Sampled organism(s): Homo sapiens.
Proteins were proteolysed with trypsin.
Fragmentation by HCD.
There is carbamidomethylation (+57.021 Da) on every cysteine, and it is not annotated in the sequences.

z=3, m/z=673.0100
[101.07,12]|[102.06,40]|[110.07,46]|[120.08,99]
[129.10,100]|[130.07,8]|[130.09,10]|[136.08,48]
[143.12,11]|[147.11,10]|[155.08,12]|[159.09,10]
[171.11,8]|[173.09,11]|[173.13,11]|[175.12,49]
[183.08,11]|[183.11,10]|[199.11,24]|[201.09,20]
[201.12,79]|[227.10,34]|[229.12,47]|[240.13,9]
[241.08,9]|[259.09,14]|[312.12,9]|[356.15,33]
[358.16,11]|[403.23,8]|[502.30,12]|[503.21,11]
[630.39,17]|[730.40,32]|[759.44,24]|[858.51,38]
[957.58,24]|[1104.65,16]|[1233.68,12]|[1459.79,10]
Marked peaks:
imm(F): 120.08
a2: 201.12
y1: 175.12
b2: 229.12
imm(E): 102.06
y7: 858.51
internal EP: 227.10
internal EPE: 356.15
y12²⁺: 730.40
internal EP-CO: 199.11
y6: 759.44
y8: 957.58
internal EA: 201.09
y5: 630.39
y9: 1104.65
internal EE: 259.09
y10: 1233.68
y4: 502.30
internal EA-H2O: 183.08
internal PEEF: 503.21
b3: 358.16
internal EA-CO: 173.09
y12: 1459.79
internal EE-H2O: 241.08
y3: 403.23
Top candidate: VEEAEPEEFVVEKVLDR
Probability correct: 0.99
Modifications: none
Theoretical neutral mass: 2016.0052 Da
Error: +1.5 ppm
Share of listed intensity explained: 68%
Protein match: Chromobox protein homolog 3 (CBX3, Q13185)
Location: 22-38
Protein's organism: Homo sapiens